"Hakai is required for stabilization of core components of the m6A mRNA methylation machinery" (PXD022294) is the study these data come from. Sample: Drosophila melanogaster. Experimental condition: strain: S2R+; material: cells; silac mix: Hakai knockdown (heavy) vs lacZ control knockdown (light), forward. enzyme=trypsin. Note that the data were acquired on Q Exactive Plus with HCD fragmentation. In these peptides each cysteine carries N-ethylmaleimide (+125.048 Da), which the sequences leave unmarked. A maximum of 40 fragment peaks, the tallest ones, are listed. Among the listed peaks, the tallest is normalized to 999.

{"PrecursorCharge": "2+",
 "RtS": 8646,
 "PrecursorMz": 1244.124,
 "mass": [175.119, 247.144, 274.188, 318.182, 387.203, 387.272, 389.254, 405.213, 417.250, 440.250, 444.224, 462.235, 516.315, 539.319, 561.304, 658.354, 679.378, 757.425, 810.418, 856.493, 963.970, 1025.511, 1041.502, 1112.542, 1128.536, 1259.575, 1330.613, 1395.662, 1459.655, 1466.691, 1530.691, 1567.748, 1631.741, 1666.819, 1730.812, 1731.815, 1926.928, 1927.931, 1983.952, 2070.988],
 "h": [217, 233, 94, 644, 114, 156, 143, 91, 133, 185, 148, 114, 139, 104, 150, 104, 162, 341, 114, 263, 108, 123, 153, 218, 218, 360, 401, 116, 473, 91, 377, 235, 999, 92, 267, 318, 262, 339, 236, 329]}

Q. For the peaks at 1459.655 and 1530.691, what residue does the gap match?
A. The spacing of 71.036 matches alanine (A), whose residue mass is 71.037.

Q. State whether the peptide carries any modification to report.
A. Yes, record oxidation on M14.

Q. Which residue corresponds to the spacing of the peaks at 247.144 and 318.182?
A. The separation is 71.038, consistent with alanine (A) at residue mass 71.037.

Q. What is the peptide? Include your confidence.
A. VFAVSGPVVTAEAM[Oxidation]SGSAMYELVR
Estimated confidence: 90%
Runners-up: VFAVSGPVVTAEAMSGSAM[Oxidation]YELVR (10%)

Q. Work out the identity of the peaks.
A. 175.119 -> y1, 274.188 -> y2, 387.272 -> y3, 516.315 -> y4, 679.378 -> y5, 810.418 -> y6, 1025.511 -> y9, 1112.542 -> y10, 1259.575 -> y11, 1330.613 -> y12, 1459.655 -> y13, 1530.691 -> y14, 1631.741 -> y15, 1730.812 -> y16, 1926.928 -> y18, 963.970 -> y18^2, 1983.952 -> y19, 2070.988 -> y20, 247.144 -> b2, 318.182 -> b3, 417.250 -> b4, 561.304 -> b6, 658.354 -> b7, 757.425 -> b8, 856.493 -> b9, 1395.662 -> y13-64, 1466.691 -> y14-64, 1567.748 -> y15-64, 1666.819 -> y16-64, 389.254 -> a4, 405.213 -> int FAVS, 1731.815 -> y16 M+1, 1927.931 -> y18 M+1

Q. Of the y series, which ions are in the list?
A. y1, y2, y3, y4, y5, y6, y9, y10, y11, y12, y13, y14, y15, y16, y18, y19 and y20.

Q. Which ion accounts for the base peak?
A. The peak at m/z 1631.741 is y15: the last 15 residues (TAEAMSGSAMYELVR), charge 1+.

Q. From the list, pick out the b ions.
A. b2, b3, b4, b6, b7, b8 and b9.